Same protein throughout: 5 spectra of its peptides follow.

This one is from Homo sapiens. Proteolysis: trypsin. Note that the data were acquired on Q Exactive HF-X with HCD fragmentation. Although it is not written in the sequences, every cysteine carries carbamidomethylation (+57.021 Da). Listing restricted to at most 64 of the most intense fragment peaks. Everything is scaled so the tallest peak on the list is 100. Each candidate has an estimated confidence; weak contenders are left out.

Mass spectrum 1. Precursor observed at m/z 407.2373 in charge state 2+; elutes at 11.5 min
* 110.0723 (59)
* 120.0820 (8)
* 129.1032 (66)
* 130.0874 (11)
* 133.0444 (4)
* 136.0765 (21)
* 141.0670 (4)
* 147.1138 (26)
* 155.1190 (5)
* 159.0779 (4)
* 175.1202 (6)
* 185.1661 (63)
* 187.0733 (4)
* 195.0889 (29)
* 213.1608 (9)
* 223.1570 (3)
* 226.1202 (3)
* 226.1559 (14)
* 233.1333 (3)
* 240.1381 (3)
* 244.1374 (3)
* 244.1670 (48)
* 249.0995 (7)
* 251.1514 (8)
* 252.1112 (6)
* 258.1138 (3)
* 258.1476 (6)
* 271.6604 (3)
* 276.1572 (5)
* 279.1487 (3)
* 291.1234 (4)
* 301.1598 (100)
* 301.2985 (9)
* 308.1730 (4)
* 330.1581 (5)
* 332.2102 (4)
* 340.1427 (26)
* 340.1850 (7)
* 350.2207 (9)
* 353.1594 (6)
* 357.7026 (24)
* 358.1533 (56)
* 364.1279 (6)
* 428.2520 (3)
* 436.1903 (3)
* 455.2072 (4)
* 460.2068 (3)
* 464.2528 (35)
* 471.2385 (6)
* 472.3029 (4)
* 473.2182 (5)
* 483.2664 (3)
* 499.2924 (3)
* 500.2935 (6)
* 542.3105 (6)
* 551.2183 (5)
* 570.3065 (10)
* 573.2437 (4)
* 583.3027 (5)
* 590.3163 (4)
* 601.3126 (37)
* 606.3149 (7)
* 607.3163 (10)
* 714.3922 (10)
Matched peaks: 147.11 y1; 244.17 y2; 464.25 y4; 601.31 y5; 301.16 y5 2+; 714.39 y6; 357.70 y6 2+; 213.16 b2; 350.22 b3; 570.31 b5; 129.10 y1-H2O; 130.09 y1-NH3; 226.16 y2-H2O; 332.21 b3-H2O; 185.17 a2; 542.31 a5; 195.09 int(HG); 223.16 int(LH-CO); 251.15 int(LH); 308.17 int(LHG); 358.15 int(HGY); 455.21 int(HGYP); 471.24 int(LHGY); 110.07 immonium H; 136.08 immonium Y
Sequence: VLHGYPK
Confidence in the match: highly likely, 95%

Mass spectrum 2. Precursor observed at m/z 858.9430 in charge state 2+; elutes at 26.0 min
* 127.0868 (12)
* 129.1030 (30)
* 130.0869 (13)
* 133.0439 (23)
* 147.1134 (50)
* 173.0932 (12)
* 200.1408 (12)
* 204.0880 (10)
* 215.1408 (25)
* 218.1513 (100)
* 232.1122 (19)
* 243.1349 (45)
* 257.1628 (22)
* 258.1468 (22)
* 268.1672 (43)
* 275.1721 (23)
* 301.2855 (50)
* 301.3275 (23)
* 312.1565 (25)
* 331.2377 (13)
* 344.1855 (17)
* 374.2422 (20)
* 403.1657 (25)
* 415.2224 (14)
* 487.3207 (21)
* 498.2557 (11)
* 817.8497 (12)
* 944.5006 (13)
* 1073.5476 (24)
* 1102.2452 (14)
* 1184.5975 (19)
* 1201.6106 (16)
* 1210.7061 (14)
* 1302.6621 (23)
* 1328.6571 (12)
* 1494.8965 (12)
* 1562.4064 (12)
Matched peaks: 147.11 y1; 275.17 y2; 374.24 y3; 487.32 y4; 944.50 y8; 1073.55 y9; 1201.61 y10; 1302.66 y11; 173.09 b2; 415.22 b4; 129.10 y1-H2O; 130.09 y1-NH3; 257.16 y2-H2O; 258.15 y2-NH3; 1184.60 y10-NH3; 268.17 b3-H2O; 498.26 b5-H2O; 344.19 int(TLE)
Sequence: ATLETQEQDVDLVQK
Confidence in the match: almost certain, 99%

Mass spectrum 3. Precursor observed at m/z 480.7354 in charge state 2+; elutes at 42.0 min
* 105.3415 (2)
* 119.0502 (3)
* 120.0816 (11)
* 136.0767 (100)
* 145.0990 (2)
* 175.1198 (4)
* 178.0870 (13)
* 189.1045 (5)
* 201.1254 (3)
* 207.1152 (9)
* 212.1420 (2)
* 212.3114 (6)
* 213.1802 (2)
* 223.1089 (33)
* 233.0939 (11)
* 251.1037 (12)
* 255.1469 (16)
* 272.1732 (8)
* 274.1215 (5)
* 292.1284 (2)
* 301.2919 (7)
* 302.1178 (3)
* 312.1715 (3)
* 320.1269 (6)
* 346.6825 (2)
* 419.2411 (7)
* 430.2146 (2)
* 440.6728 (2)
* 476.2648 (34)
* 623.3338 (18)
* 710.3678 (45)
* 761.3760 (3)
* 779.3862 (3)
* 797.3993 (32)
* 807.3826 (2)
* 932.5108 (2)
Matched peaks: 175.12 y1; 272.17 y2; 419.24 y3; 476.26 y4; 623.33 y5; 312.17 y5 2+; 710.37 y6; 797.40 y7; 251.10 b2; 255.15 y2-NH3; 346.68 y6-H2O 2+; 779.39 y7-H2O; 233.09 b2-H2O; 320.13 b3-H2O; 223.11 a2; 274.12 int(SFG-H2O); 292.13 int(SFG); 120.08 immonium F; 136.08 immonium Y
Sequence: YSSFGFPR
Confidence in the match: almost certain, 99%

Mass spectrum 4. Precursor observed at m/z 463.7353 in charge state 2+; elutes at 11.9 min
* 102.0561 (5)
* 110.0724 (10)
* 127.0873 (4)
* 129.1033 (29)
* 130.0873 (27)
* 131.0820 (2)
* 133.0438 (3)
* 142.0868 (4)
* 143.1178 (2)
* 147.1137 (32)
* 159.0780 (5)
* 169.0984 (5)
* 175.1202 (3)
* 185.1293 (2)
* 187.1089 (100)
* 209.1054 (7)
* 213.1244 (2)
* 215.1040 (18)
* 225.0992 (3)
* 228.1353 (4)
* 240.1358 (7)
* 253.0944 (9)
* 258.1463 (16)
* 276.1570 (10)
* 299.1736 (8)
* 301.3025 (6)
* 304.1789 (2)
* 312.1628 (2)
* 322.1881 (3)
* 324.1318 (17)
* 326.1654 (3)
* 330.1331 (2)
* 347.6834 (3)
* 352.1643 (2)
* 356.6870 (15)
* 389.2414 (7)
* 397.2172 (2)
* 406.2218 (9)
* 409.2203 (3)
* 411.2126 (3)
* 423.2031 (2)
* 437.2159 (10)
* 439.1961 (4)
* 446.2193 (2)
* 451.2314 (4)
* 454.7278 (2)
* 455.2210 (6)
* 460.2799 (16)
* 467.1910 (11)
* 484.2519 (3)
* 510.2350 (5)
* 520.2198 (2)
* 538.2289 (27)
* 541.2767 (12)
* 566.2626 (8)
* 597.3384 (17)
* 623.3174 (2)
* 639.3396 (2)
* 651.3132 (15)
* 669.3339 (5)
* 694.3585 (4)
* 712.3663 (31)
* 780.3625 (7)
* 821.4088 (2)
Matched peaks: 147.11 y1; 276.16 y2; 389.24 y3; 460.28 y4; 597.34 y5; 299.17 y5 2+; 712.37 y6; 356.69 y6 2+; 406.22 y7 2+; 215.10 b2; 330.13 b3; 467.19 b4; 538.23 b5; 651.31 b6; 780.36 b7; 129.10 y1-H2O; 130.09 y1-NH3; 258.15 y2-H2O; 694.36 y6-H2O; 347.68 y6-H2O 2+; 397.22 y7-H2O 2+; 520.22 b5-H2O; 187.11 a2; 439.20 a4; 510.24 a5; 623.32 a6; 454.73 precursor-H2O 2+; 455.22 precursor-NH3 2+; 185.13 int(AI); 209.11 int(HA); 225.10 int(DH-CO); 253.09 int(DH); 322.19 int(HAI); 324.13 int(DHA); 352.16 int(VDH); 423.20 int(VDHA); 437.22 int(DHAI); 451.23 int(HAIE); 102.06 immonium E; 110.07 immonium H
Sequence: DVDHAIEK
Confidence in the match: almost certain, 99%

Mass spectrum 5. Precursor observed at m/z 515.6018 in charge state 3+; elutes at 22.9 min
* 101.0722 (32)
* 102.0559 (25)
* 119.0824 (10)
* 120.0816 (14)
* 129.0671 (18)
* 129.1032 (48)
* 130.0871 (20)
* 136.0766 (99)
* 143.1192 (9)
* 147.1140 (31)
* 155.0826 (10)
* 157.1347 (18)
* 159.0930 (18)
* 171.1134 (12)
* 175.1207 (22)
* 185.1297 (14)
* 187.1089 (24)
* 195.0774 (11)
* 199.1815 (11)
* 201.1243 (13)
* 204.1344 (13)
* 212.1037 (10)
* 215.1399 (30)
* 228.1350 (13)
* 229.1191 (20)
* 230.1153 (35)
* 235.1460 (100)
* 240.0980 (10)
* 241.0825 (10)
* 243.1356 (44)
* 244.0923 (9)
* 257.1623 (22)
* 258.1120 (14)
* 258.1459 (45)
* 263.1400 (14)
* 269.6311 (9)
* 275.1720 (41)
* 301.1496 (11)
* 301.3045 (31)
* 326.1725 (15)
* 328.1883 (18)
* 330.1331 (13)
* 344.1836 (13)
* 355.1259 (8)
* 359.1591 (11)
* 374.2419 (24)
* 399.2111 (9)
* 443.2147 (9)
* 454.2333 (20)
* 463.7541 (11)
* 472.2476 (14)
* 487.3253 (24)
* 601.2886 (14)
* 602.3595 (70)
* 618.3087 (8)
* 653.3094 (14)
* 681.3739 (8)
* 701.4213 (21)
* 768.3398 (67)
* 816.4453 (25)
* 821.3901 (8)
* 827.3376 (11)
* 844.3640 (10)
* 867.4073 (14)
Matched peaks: 147.11 y1; 275.17 y2; 374.24 y3; 487.33 y4; 602.36 y5; 701.42 y6; 816.45 y7; 243.14 b2; 344.18 b3; 472.25 b4; 601.29 b5; 844.36 b7; 129.10 y1-H2O; 130.09 y1-NH3; 257.16 y2-H2O; 258.15 y2-NH3; 463.75 y8-H2O 2+; 326.17 b3-H2O; 454.23 b4-H2O; 827.34 b7-NH3; 215.14 a2; 328.19 int(VDL); 330.13 int(DVD); 359.16 int(ETQ); 443.21 int(DVDL); 101.07 immonium Q; 102.06 immonium E
Sequence: LETQEQDVDLVQK
Confidence in the match: almost certain, 99%

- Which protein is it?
  Interstitial collagenase (MMP1, P03956).

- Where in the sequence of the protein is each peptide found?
  ATLETQEQDVDLVQK (22-36), LETQEQDVDLVQK (24-36), DVDHAIEK (129-136), VLHGYPK (356-362), YSSFGFPR (365-372).

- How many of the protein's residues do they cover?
  8%, that is 38 of 469 residues.